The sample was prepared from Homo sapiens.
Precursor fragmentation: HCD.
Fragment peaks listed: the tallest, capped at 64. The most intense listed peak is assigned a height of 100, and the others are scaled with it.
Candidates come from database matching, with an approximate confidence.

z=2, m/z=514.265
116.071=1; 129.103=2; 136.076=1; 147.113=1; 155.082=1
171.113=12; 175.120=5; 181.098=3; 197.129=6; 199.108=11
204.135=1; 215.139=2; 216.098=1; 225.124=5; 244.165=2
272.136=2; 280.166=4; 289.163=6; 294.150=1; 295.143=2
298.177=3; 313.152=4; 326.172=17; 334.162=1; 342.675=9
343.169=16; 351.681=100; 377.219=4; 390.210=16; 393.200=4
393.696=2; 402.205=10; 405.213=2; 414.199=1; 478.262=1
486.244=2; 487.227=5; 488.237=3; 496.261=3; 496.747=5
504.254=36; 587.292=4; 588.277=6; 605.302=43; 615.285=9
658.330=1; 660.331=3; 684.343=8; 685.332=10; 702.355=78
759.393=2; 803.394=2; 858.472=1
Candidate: (pyro)-QLTPTNTNR
Confidence: 0.99
Runners-up: none found
Elemental formula: C42H70N14O16
Theoretical neutral mass: 1026.5094 Da
Share of listed intensity explained: 90%
Bond coverage: 7 of 8
Protein: Sorting nexin-9 (SNX9, Q9Y5X1)
Residues: 273-281
Species: Homo sapiens
Precursor neutral mass: 1026.515 Da
Fragment matches:
171.11,int TP-CO
175.12,y1
181.10,int TP-H2O
197.13,a2
199.11,int TP
215.14,int LT
216.10,int TN
225.12,b2
272.14,y2-NH3
289.16,y2
294.15,y5-H2O++
295.14,int PTN-H2O
298.18,a3
313.15,int PTN
326.17,b3
342.68,y6-H2O++
343.17,y6-NH3++
351.68,y6++
390.21,y3
393.20,y7-H2O++
393.70,y7-NH3++
402.21,y7++
405.21,b4-H2O
414.20,int TPTN
486.24,y4-H2O
487.23,y4-NH3
504.25,y4
587.29,y5-H2O
588.28,y5-NH3
605.30,y5
684.34,y6-H2O
685.33,y6-NH3
702.36,y6